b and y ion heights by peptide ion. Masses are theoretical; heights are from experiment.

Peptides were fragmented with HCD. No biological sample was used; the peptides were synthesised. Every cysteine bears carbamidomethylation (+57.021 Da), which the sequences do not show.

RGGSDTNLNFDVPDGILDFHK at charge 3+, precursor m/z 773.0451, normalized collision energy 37
peak 147.113 63 = y1
peak 214.130 14 = b2
peak 271.151 20 = b3
peak 273.637 25 = y4^2
peak 284.172 287 = y2
peak 287.633 20 = b6^2
peak 330.179 46 = y5^2
peak 344.654 27 = b7^2
peak 358.183 52 = b4
peak 401.196 94 = b8^2
peak 415.232 13 = y7^2
peak 431.240 281 = y3
peak 458.218 22 = b9^2
peak 472.745 8 = y8^2
peak 473.210 515 = b5
peak 521.272 116 = y9^2
peak 531.752 101 = b10^2
peak 546.267 205 = y4
peak 570.806 7 = y10^2
peak 574.258 192 = b6
peak 628.320 7 = y11^2
peak 659.351 209 = y5
peak 688.301 999 = b7
peak 772.435 29 = y6
peak 801.385 357 = b8
peak 829.457 300 = y7
peak 915.428 394 = b9
peak 944.484 143 = y8
peak 1017.482 9 = b19^2
peak 1041.536 482 = y9
peak 1062.496 30 = b10
peak 1140.605 33 = y10
peak 1177.523 779 = b11
peak 1255.632 38 = y11
peak 1276.592 49 = b12
peak 1402.700 9 = y12

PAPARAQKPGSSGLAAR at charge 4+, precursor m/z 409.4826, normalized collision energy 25
peak 159.100 4 = y3^2
peak 169.097 102 = b2
peak 175.119 13 = y1
peak 215.642 6 = y4^2
peak 244.153 1 = y5^2
peak 246.156 14 = y2
peak 287.669 5 = y6^2
peak 306.515 1 = b9^3
peak 317.193 72 = y3
peak 325.523 3 = b10^3
peak 346.696 1 = b7^2
peak 354.533 4 = b11^3
peak 381.547 1 = y12^3
peak 383.544 5 = b12^3
peak 402.551 4 = b13^3
peak 408.222 66 = y9^2
peak 410.743 6 = b8^2
peak 430.277 20 = y4
peak 440.246 8 = b14^3
peak 457.260 11 = y14^3
peak 459.269 2 = b9^2
peak 463.925 3 = b15^3
peak 472.270 6 = y10^2
peak 487.299 47 = y5
peak 487.604 1 = b16^3
peak 487.780 4 = b10^2
peak 489.611 999 = y15^3
peak 513.290 298 = y16^3
peak 531.296 2 = b11^2
peak 571.817 2 = y12^2
peak 574.331 21 = y6
peak 574.812 2 = b12^2
peak 603.323 8 = b13^2
peak 659.865 3 = b14^2
peak 661.363 7 = y7
peak 685.387 3 = y14^2
peak 718.384 11 = y8
peak 815.437 13 = y9

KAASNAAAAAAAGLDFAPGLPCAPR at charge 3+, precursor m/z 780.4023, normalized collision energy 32
peak 175.119 115 = y1
peak 200.139 24 = b2
peak 271.176 14 = b3
peak 272.172 88 = y2
peak 300.650 79 = y5^2
peak 343.209 20 = y3
peak 378.704 61 = b9^2
peak 414.222 221 = b10^2
peak 434.229 186 = y8^2
peak 449.741 195 = b11^2
peak 485.259 111 = b12^2
peak 503.239 35 = y4
peak 513.770 89 = b13^2
peak 543.282 30 = y10^2
peak 543.289 30 = b6
peak 600.292 422 = y5
peak 614.326 50 = b7
peak 627.826 48 = b15^2
peak 685.363 84 = b8
peak 701.360 18 = b16^2
peak 713.376 39 = y6
peak 721.366 16 = y14^2
peak 756.400 116 = b9
peak 770.398 104 = y7
peak 827.437 148 = b10
peak 827.922 145 = y17^2
peak 867.451 999 = y8
peak 870.457 33 = b20^2
peak 898.474 175 = b11
peak 938.488 164 = y9
peak 969.511 77 = b12
peak 991.499 17 = y21^2
peak 1026.533 117 = b13
peak 1034.518 15 = b23^2
peak 1085.556 96 = y10
peak 1200.583 104 = y11
peak 1254.644 63 = b15
peak 1370.688 22 = y13
peak 1472.749 24 = b17

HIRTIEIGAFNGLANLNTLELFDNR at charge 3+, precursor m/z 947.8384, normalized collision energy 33
peak 175.119 191 = y1
peak 251.150 101 = b2
peak 276.132 26 = y4^2
peak 289.162 730 = y2
peak 375.716 64 = b6^2
peak 404.189 140 = y3
peak 407.251 31 = b3
peak 432.259 70 = b7^2
peak 460.769 330 = b8^2
peak 496.288 414 = b9^2
peak 551.257 203 = y4
peak 569.822 187 = b10^2
peak 621.383 51 = b5
peak 626.844 257 = b11^2
peak 655.354 999 = b12^2
peak 664.341 348 = y5
peak 711.896 180 = b13^2
peak 747.415 171 = b14^2
peak 750.426 338 = b6
peak 793.384 400 = y6
peak 795.418 58 = y14^2
peak 804.436 149 = b15^2
peak 860.978 120 = b16^2
peak 863.510 185 = b7
peak 906.468 279 = y7
peak 920.531 202 = b8
peak 968.524 45 = b18^2
peak 991.568 425 = b9
peak 1007.516 328 = y8
peak 1121.559 547 = y9
peak 1138.637 170 = b10
peak 1234.643 199 = y10
peak 1252.680 99 = b11
peak 1309.701 153 = b12
peak 1348.686 350 = y11
peak 1419.723 329 = y12
peak 1422.785 59 = b13
peak 1493.822 66 = b14
peak 1589.828 38 = y14
peak 1703.871 35 = y15

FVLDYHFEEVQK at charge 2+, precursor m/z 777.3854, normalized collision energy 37
peak 147.113 391 = y1
peak 247.144 999 = b2
peak 275.171 244 = y2
peak 360.228 31 = b3
peak 374.240 161 = y3
peak 458.730 169 = y7^2
peak 475.255 123 = b4
peak 503.282 148 = y4
peak 540.261 96 = y8^2
peak 632.325 248 = y5
peak 638.318 60 = b5
peak 654.317 39 = y10^2
peak 775.377 267 = b6
peak 779.393 376 = y6
peak 916.452 278 = y7
peak 922.446 111 = b7
peak 1051.488 147 = b8
peak 1079.516 147 = y8
peak 1180.531 191 = b9
peak 1194.543 138 = y9
peak 1279.599 20 = b10
peak 1307.627 116 = y10

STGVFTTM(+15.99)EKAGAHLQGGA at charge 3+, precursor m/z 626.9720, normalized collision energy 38
peak 147.076 369 = y2
peak 189.087 999 = b2
peak 204.098 99 = y3
peak 246.108 556 = b3
peak 327.172 117 = y7^2
peak 332.156 686 = y4
peak 345.177 144 = b4
peak 445.241 195 = y5
peak 455.249 33 = y10^2
peak 492.245 48 = b5
peak 582.299 411 = y6
peak 593.288 186 = y12^2
peak 593.293 186 = b6
peak 643.812 172 = y13^2
peak 653.337 116 = y7
peak 694.335 237 = y14^2
peak 694.341 237 = b7
peak 710.358 286 = y8
peak 767.870 179 = y15^2
peak 781.395 385 = y9
peak 817.404 61 = y16^2
peak 845.914 59 = y17^2
peak 909.490 303 = y10
peak 1038.533 195 = y11
peak 1185.568 88 = y12
peak 1286.616 97 = y13

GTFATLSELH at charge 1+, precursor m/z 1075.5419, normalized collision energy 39
peak 156.077 999 = y1
peak 159.076 36 = b2
peak 269.161 244 = y2
peak 306.145 97 = b3
peak 377.182 83 = b4
peak 398.203 35 = y3
peak 478.230 38 = b5
peak 485.235 91 = y4
peak 598.320 27 = y5

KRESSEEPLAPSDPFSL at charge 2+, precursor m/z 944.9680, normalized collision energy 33
peak 132.102 41 = y1
peak 219.134 219 = y2
peak 285.203 46 = b2
peak 366.202 123 = y3
peak 414.246 24 = b3
peak 463.255 999 = y4
peak 472.228 127 = b8^2
peak 501.278 13 = b4
peak 528.770 79 = b9^2
peak 564.288 172 = b10^2
peak 578.282 125 = y5
peak 612.815 25 = b11^2
peak 656.331 14 = b12^2
peak 665.314 18 = y6
peak 713.844 129 = b13^2
peak 717.353 186 = b6
peak 762.367 628 = y7
peak 762.370 628 = b14^2
peak 833.404 127 = y8
peak 835.905 41 = b15^2
peak 846.395 502 = b7
peak 879.421 24 = b16^2
peak 943.448 52 = b8
peak 1043.541 42 = y10
peak 1056.532 240 = b9
peak 1127.569 881 = b10
peak 1224.622 13 = b11
peak 1311.654 23 = b12
peak 1426.681 76 = b13

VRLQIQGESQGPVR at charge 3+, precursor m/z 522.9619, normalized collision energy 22
peak 175.119 115 = y1
peak 214.634 24 = y4^2
peak 249.163 120 = b4^2
peak 256.177 70 = b2
peak 274.187 11 = y2
peak 278.664 69 = y5^2
peak 305.705 191 = b5^2
peak 322.180 222 = y6^2
peak 369.735 564 = b6^2
peak 371.240 202 = y3
peak 386.701 29 = y7^2
peak 398.245 170 = b7^2
peak 415.212 107 = y8^2
peak 428.262 999 = y4
peak 462.767 319 = b8^2
peak 479.241 187 = y9^2
peak 497.319 685 = b4
peak 506.283 219 = b9^2
peak 535.783 90 = y10^2
peak 556.320 409 = y5
peak 570.312 118 = b10^2
peak 598.823 119 = b11^2
peak 599.812 36 = y11^2
peak 610.404 673 = b5
peak 643.352 756 = y6
peak 647.349 13 = b12^2
peak 656.354 39 = y12^2
peak 696.883 33 = b13^2
peak 734.405 11 = y13^2
peak 738.462 374 = b6
peak 772.395 117 = y7
peak 795.484 139 = b7
peak 829.416 924 = y8
peak 924.526 174 = b8
peak 957.475 115 = y9
peak 1011.558 45 = b9
peak 1070.559 7 = y10
peak 1139.617 9 = b10
peak 1196.638 7 = b11

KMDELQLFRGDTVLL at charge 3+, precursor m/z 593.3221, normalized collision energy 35
peak 132.102 997 = y1
peak 245.186 623 = y2
peak 260.143 52 = b2
peak 504.212 80 = b4
peak 581.308 60 = b9^2
peak 617.296 92 = b5
peak 667.332 582 = b11^2
peak 717.856 999 = b12^2
peak 767.390 828 = b13^2
peak 823.932 125 = b14^2
peak 858.439 37 = b7
peak 1005.507 26 = b8
peak 1434.705 49 = b12

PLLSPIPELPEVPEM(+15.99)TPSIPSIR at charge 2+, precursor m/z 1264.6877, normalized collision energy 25
peak 175.119 91 = y1
peak 211.144 136 = b2
peak 324.228 145 = b3
peak 411.260 443 = b4
peak 472.288 509 = y4
peak 508.313 208 = b5
peak 585.372 28 = y5
peak 621.397 999 = b6
peak 672.404 14 = y6
peak 718.450 29 = b7
peak 769.457 150 = y7
peak 784.903 17 = y14^2
peak 847.492 155 = b8
peak 870.504 51 = y8
peak 954.493 258 = y17^2
peak 960.576 538 = b9
peak 1017.540 18 = y9
peak 1059.561 264 = y19^2
peak 1103.077 133 = y20^2
peak 1146.582 21 = y10
peak 1159.619 47 = y21^2
peak 1186.672 41 = b11
peak 1243.635 480 = y11
peak 1285.740 257 = b12
peak 1342.703 49 = y12
peak 1568.799 495 = y14
peak 1907.978 256 = y17